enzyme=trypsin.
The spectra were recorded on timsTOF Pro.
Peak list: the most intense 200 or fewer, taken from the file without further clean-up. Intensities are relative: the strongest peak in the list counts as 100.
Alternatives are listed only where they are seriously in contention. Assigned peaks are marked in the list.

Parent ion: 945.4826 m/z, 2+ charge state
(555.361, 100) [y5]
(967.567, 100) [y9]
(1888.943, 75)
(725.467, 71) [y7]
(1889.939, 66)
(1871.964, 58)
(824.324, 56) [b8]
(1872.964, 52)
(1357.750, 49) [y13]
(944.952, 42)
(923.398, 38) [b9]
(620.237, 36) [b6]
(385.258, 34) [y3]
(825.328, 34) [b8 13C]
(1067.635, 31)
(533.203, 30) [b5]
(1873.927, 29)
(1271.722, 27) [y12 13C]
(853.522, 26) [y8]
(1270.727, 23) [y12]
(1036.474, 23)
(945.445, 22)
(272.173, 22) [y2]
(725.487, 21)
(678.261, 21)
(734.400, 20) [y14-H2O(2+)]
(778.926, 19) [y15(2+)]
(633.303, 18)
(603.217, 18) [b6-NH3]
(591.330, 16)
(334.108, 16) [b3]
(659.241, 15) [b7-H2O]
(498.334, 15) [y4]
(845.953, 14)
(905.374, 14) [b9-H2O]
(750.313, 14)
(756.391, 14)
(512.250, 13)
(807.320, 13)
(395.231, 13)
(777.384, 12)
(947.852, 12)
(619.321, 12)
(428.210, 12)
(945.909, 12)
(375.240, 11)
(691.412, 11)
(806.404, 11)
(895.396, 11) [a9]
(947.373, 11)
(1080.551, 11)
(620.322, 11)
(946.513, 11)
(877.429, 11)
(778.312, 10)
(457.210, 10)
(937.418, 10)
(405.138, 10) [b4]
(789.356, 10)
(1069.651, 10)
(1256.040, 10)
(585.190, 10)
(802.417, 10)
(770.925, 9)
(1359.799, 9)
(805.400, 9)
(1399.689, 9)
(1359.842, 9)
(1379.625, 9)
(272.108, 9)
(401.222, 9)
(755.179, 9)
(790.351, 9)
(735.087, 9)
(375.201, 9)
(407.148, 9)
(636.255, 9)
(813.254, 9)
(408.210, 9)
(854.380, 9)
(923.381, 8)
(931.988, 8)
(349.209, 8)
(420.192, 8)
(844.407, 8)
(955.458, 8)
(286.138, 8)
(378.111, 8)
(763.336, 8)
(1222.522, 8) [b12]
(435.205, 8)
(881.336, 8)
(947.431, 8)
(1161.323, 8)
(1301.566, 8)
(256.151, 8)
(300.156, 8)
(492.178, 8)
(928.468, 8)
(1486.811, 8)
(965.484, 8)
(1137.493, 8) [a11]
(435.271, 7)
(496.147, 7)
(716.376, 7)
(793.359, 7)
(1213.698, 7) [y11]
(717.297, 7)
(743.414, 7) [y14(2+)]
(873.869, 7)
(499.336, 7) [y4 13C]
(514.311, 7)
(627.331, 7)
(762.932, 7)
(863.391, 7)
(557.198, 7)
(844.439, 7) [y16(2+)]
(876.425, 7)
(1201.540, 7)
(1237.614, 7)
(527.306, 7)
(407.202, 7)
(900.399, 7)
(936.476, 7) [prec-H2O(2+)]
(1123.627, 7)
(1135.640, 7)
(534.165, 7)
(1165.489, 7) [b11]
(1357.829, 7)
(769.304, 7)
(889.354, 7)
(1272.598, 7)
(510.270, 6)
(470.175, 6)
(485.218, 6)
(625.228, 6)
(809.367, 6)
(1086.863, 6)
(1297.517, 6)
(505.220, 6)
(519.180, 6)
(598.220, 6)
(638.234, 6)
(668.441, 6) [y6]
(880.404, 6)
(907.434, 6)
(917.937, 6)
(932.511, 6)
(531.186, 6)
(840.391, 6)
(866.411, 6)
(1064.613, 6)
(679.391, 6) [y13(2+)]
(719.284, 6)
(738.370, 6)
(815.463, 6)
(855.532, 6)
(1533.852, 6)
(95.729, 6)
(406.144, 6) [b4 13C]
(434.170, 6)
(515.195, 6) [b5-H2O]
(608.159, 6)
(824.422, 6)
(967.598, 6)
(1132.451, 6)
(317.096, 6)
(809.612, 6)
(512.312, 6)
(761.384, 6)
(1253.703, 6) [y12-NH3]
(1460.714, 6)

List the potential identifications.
{"DSMAQSGFVNQGIGILPR": "firm"}

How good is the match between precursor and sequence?
The calculated m/z comes out at 945.4805, for an error of +2.2 ppm.